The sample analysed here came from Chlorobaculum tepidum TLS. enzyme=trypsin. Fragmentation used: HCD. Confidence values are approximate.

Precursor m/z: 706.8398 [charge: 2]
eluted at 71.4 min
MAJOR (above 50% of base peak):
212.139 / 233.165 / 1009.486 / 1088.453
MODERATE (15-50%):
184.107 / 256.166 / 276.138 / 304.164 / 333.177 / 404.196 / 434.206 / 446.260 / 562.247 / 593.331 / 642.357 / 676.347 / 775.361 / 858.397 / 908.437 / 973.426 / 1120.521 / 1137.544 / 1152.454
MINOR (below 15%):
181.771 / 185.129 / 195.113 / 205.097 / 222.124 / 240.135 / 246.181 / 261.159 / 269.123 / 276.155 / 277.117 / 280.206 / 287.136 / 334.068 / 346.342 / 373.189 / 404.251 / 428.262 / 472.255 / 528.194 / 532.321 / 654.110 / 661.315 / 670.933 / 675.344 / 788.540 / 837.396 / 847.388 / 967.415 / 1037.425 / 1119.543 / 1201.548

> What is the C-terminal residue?
Lysine, written K.

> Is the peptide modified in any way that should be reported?
Yes. Reportable: oxidation on M1.

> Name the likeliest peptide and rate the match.
M[+15.9949]KQTAEDFLGEK, 99%

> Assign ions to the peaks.
| m/z | ion |
|---|---|
| 212.139 | b2-CH4SO |
| 276.138 | b2 |
| 276.155 | y2 |
| 333.177 | y3 |
| 404.196 | b3 |
| 446.260 | y4 |
| 593.331 | y5 |
| 837.396 | y7 |
| 908.437 | y8 |
| 967.415 | b8 |
| 1009.486 | y9 |
| 1119.543 | y10-H2O |
| 1120.521 | y10-NH3 |
Likely also present: FIDDM[+15.9949]NVEEER (2+), giving b2 261.159, y2 304.164, y4 562.247, y5 661.315, y6 775.361, y8 1037.425, y9 1152.454